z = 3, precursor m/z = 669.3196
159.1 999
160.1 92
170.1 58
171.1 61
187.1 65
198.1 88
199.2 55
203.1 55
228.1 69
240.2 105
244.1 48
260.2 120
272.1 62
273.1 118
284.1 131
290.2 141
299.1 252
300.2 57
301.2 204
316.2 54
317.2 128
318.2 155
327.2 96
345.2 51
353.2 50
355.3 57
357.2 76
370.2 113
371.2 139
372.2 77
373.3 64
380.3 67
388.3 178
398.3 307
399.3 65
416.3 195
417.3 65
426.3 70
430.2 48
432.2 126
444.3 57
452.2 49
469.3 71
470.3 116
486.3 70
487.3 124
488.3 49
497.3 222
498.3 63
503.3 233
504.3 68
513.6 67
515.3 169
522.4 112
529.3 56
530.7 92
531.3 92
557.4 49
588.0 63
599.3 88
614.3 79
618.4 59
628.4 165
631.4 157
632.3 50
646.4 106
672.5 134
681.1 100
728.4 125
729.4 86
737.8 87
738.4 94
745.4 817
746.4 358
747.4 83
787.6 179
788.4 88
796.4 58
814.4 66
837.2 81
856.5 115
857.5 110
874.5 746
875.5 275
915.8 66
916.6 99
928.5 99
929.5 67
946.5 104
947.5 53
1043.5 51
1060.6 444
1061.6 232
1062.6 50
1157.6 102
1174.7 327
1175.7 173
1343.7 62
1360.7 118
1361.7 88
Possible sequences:
  ASGTVVMWNWENQDQLK - 99%
Monoisotopic mass: 2004.9364 Da
Matched intensity: 56%
Bonds covered: 12 of 16
Protein: Extracellular solute-binding protein family 1 (Ccel_2112, B8I424)
Protein positions: 59-75
Precursor neutral mass: 2004.937 Da
Order taken from the database: A1-T4, L16-K17
Interpreted peaks: 198.1 b3-H2O, 260.2 y2, 299.1 b4-H2O, 316.2 y5^2, 317.2 b4, 370.2 y3-H2O, 371.2 y3-NH3, 388.3 y3, 398.3 b5-H2O, 399.3 b5-H2O M+1, 416.3 b5, 417.3 b5 M+1, 486.3 y4-NH3, 497.3 b6-H2O, 498.3 b6-H2O M+1, 503.3 y4, 504.3 y4 M+1, 515.3 b6, 530.7 y8^2, 588.0 y9^2, 614.3 y5-NH3, 618.4 a7, 628.4 b7-H2O, 631.4 y5, 632.3 y5 M+1, 646.4 b7, 681.1 y10^2, 728.4 y6-NH3, 745.4 y6, 814.4 b8-H2O, 856.5 y7-H2O, 874.5 y7, 875.5 y7 M+1, 928.5 b9-H2O, 946.5 b9, 947.5 b9 M+1, 1043.5 y8-NH3, 1060.6 y8, 1061.6 y8 M+1, 1157.6 y9-NH3, 1174.7 y9, 1175.7 y9 M+1, 1343.7 y10-NH3, 1360.7 y10, 1361.7 y10 M+1

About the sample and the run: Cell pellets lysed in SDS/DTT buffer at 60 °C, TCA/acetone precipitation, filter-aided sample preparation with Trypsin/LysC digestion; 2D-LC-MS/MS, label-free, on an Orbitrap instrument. Recorded for this sample: organism: Ruminiclostridium cellulolyticum + Desulfovibrio vulgaris + Methanospirillum hungatei + Methanosaeta concilii; strain: H10 + Hildenborough + JF-1 + GP6; material: cells (quad-culture cell pellet); medium: modified VM medium with 10 g/L cellulose. Digested with trypsin. Mass spectrometer: LTQ Orbitrap Elite. Fragmentation method: HCD. Fragment tolerance: 0.5 m/z.